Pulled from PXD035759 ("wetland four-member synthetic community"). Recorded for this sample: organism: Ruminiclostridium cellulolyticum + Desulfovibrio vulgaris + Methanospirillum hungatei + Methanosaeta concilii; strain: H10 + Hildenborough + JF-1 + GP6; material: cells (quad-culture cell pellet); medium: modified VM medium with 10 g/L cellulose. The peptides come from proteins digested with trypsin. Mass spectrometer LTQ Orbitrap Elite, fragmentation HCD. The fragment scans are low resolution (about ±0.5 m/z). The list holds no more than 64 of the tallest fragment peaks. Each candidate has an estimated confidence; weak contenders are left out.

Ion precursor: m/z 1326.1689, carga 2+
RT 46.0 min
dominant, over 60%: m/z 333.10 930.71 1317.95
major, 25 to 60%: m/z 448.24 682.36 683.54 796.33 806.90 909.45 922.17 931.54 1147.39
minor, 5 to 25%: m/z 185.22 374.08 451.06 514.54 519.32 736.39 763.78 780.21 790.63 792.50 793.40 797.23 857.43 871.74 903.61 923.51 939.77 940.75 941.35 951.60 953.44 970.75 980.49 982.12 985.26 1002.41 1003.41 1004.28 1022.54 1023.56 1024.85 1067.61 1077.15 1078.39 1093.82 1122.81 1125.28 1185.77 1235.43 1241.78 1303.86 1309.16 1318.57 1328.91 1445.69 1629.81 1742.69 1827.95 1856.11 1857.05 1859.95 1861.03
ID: VATIEYDPNRTANIALLNYADGEK 0.99
Mods: none; Elemental formula: C116H183N31O40; Calculated monoisotopic mass: 2650.3239 Da; Error: -0.2 ppm; Share of listed intensity explained: 41%; Cleavages seen: 9 of 23; From protein: Large ribosomal subunit protein uL2 (rplB, B8I7Y2); Protein positions: 78-101; Organism: Ruminiclostridium cellulolyticum
Matched peaks: 333.10 [y3]; 448.24 [y4]; 519.32 [y5]; 682.36 [y6]; 792.50 [b7]; 793.40 [b7+i]; 796.33 [y7]; 797.23 [y7+i]; 909.45 [y8]; 930.71 [y17²⁺]; 1022.54 [y9]; 1023.56 [y9+i]; 1445.69 [b13]; 1629.81 [b15]; 1856.11 [b17]; 1857.05 [b17+i]; 1859.95 [y17]; 1861.03 [y17+i]